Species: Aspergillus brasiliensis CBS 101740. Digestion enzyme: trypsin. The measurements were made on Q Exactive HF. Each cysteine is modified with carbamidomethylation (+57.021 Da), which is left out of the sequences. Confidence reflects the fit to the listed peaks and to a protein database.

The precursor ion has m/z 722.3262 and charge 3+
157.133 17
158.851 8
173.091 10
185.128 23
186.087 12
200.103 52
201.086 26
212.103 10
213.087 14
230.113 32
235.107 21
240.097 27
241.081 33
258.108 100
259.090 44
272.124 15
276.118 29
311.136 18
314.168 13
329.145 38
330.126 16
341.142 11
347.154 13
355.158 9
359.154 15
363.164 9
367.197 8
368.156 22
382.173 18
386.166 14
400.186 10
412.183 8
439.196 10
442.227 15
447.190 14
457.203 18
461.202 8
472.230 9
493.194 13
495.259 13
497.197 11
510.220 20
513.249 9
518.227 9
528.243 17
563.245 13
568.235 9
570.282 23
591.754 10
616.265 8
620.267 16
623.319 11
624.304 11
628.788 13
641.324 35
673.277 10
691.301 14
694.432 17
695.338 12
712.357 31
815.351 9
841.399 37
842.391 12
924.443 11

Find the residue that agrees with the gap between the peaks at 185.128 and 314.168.
The gap comes to 129.040. The residue that fits is glutamate (E), residue mass 129.043.

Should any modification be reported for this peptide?
No.

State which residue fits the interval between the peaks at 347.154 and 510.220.
The step is 163.066; tyrosine (Y) has residue mass 163.063 and matches it.

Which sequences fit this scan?
LAEQQAAETQEGAGAEAYAQE
Conf.: 99%
Other contenders: none found

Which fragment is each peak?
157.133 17 a2
158.851 8 none
173.091 10 int(AE-CO)
185.128 23 b2
186.087 12 int(GAG)
200.103 52 int(QA)
201.086 26 int(AE)
212.103 10 int(TQ-H2O)
213.087 14 none
230.113 32 int(TQ)
235.107 21 int(AY)
240.097 27 none
241.081 33 none
258.108 100 y2-H2O
259.090 44 y2-NH3
272.124 15 int(AAE)
276.118 29 y2
311.136 18 none
314.168 13 b3
329.145 38 y3-H2O
330.126 16 y3-NH3
341.142 11 int(ETQ-H2O)
347.154 13 y3
355.158 9 none
359.154 15 int(ETQ)
363.164 9 int(YAQ)
367.197 8 none
368.156 22 int(EQQ-H2O)
382.173 18 none
386.166 14 int(EQQ)
400.186 10 none
412.183 8 none
439.196 10 none
442.227 15 b4
447.190 14 none
457.203 18 int(AEQQ)
461.202 8 none
472.230 9 none
493.194 13 y4-NH3
495.259 13 none
497.197 11 none
510.220 20 y4
513.249 9 none
518.227 9 none
528.243 17 none
563.245 13 y5-H2O
568.235 9 none
570.282 23 b5
591.754 10 none
616.265 8 none
620.267 16 none
623.319 11 b6-H2O
624.304 11 b6-NH3
628.788 13 none
641.324 35 b6
673.277 10 none
691.301 14 none
694.432 17 none
695.338 12 b7-NH3
712.357 31 b7
815.351 9 none
841.399 37 b8
842.391 12 none
924.443 11 b9-H2O

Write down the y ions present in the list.
y2, y3 and y4.

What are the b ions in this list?
b2, b3, b4, b5, b6, b7 and b8.

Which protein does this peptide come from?
40S ribosomal protein S3 (ASPBRDRAFT_155391, A0A1L9UFR2), residues 246 to 266.

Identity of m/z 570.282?
The m/z 570.282 peak is b5, meaning the first 5 residues (LAEQQ), charge 1+.